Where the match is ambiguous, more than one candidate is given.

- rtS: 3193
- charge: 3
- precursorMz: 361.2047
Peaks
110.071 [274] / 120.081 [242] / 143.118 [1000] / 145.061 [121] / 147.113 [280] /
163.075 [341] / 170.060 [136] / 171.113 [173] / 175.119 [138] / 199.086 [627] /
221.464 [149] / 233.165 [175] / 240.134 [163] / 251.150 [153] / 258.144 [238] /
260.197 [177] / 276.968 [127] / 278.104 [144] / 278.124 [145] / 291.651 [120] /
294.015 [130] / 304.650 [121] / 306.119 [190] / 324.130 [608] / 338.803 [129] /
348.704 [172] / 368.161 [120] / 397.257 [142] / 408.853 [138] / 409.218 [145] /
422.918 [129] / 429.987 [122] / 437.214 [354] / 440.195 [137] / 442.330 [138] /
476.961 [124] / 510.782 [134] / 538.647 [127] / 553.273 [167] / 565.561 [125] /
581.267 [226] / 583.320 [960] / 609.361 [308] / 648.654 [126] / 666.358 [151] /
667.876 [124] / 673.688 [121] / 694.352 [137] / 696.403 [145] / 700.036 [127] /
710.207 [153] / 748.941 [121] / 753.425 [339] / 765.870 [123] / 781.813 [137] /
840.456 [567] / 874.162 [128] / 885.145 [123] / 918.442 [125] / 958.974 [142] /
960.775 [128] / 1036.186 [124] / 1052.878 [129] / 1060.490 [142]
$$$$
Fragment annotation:
- Imm-H, 110.071
- y1, 147.113
- internal GLS-H2O, 240.134
- internal GLS, 258.144
- y2, 260.197
- internal GEH-H2O, 306.119
- internal GEH, 324.130
- y6²⁺, 348.704
- y3, 397.257
- internal LGEH, 437.214
- y5, 583.320
- y6, 696.403
- y7, 753.425
- y8, 840.456
Peptide: AGLSGLGEHIK, probability 0.99
Monoisotopic mass: 1080.5928 Da | Species: Chlamydomonas reinhardtii

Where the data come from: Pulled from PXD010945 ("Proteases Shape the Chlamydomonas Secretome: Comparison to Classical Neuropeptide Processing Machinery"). The sample comes from Chlamydomonas reinhardtii. Conditions of this sample: material: soluble secretome of mating gametes; extract: SDS-PAGE gel slice, tryptic digest. Enzyme used for proteolysis: trypsin. Measured on Orbitrap Fusion.